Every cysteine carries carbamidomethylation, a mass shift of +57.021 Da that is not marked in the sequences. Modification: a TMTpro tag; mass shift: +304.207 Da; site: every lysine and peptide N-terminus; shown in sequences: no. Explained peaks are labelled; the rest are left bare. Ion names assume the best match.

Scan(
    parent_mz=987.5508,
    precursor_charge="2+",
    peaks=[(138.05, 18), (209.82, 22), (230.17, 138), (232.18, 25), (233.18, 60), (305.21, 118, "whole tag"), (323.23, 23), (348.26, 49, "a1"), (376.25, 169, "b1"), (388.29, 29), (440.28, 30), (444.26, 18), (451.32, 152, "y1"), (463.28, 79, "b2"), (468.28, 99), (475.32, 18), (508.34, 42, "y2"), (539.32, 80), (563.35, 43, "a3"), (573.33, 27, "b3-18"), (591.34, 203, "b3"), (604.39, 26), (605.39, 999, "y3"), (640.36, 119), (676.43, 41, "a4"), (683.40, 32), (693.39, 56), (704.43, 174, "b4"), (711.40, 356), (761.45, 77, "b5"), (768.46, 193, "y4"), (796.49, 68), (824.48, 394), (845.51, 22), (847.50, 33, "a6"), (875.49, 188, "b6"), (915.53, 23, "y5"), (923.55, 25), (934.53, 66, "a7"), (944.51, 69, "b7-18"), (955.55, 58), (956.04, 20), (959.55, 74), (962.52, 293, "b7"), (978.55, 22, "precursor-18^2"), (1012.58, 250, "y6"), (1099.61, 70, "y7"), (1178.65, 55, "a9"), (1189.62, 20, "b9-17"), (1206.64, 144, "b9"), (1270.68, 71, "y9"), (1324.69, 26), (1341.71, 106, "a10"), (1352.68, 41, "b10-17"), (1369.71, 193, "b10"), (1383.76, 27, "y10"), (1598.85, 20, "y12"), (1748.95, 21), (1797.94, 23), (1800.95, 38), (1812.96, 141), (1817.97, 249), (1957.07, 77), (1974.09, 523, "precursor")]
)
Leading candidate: ASQLGNSPFYPGK, firm, 99%
Mods: only the fixed ones | Elemental formula: C78[13C]14H142N18[15N]4O25 | Theoretical neutral mass: 1973.0868 Da | Error: +0.1 ppm | Matched intensity: 66% | Backbone bonds with an ion: 12 of 12 | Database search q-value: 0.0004 | From protein: Nuclear pore complex protein Nup153 (NUP153, A0A9F5N4T6) | Location: 253-265 | Taxon: Python bivittatus | Neutral mass: 1973.087 Da

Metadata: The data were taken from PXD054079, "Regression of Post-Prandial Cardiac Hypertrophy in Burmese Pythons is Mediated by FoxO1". Source organism: Python bivittatus. The sample: material: heart ventricle tissue; mixed: pooled feeding timepoints (TMT multiplex). The digest was prepared with trypsin. The mass spectrometer was Q Exactive HF-X. The software merged each recognised isotope cluster into one peak at charge 1.